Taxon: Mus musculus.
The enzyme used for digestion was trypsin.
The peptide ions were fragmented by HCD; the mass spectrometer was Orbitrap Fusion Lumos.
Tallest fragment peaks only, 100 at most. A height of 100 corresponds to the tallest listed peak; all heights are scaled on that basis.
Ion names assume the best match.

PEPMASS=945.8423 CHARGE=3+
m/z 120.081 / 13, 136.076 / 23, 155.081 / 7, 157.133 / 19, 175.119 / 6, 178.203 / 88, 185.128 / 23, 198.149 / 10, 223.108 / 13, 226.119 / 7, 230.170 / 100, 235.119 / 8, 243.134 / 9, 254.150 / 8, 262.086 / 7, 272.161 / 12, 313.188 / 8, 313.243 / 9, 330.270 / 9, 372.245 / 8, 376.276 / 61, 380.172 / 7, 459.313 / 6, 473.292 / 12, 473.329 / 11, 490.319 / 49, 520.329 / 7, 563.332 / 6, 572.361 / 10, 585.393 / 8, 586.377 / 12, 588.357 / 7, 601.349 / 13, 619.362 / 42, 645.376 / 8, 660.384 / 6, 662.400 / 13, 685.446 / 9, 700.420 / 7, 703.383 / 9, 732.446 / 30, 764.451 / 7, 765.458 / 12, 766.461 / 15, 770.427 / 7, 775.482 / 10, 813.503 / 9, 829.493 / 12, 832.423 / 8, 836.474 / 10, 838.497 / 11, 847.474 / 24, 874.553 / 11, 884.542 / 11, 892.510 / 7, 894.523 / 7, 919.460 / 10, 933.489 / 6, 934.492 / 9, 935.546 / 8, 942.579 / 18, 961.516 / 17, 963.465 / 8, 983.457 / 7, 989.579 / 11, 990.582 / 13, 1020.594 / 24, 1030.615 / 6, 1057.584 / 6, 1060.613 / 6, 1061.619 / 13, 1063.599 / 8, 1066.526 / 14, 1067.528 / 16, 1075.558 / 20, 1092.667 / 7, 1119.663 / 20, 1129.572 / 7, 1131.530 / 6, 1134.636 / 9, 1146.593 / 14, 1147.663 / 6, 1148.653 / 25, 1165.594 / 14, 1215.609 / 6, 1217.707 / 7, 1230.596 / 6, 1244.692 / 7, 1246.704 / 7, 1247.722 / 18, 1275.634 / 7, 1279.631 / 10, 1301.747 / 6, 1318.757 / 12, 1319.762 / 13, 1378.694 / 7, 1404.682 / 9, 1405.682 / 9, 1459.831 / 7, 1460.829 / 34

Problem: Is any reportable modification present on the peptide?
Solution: Yes, the following: a TMT 6/10/11-plex tag on K7 and a TMT 6/10/11-plex tag on K21.

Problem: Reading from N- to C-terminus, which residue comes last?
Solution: K = lysine.

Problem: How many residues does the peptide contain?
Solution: The peptide has 21 residues.

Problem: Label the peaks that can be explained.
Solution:
376.276	y1
490.319	y2
619.362	y3
732.446	y4
847.474	y5
961.516	y6
1075.558	y7
1146.593	y8
1275.634	y9
1404.682	y10
185.128	b2
272.161	b3
1020.594	b7
1119.663	b8
1247.722	b9
1318.757	b10
473.292	y2-NH3
601.349	y3-H2O
1129.572	y8-NH3
254.150	b3-H2O
157.133	a2
313.188	int(QAL)
572.361	int(DK[TMT6plex]V)
585.393	int(K[TMT6plex]VQ)
586.377	int(LDK[TMT6plex])
685.446	int(LDK[TMT6plex]V)
700.420	int(DK[TMT6plex]VQ)
136.076	Y immonium
230.170	cleaved tag
1319.762	b10 isotope
1405.682	y10 isotope

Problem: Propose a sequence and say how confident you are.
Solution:
1) LASYLDK[TMT6plex]VQALEEANNDLENK[TMT6plex] | 99%

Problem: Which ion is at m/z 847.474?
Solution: Assignment for m/z 847.474: y5, i.e. the last 5 residues (DLENK), charge 1+.

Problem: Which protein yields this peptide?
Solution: Keratin, type I cytoskeletal 9 (KRT9, P35527, Homo sapiens), residues 164 to 184.

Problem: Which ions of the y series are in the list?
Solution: y1, y2, y3, y4, y5, y6, y7, y8, y9 and y10.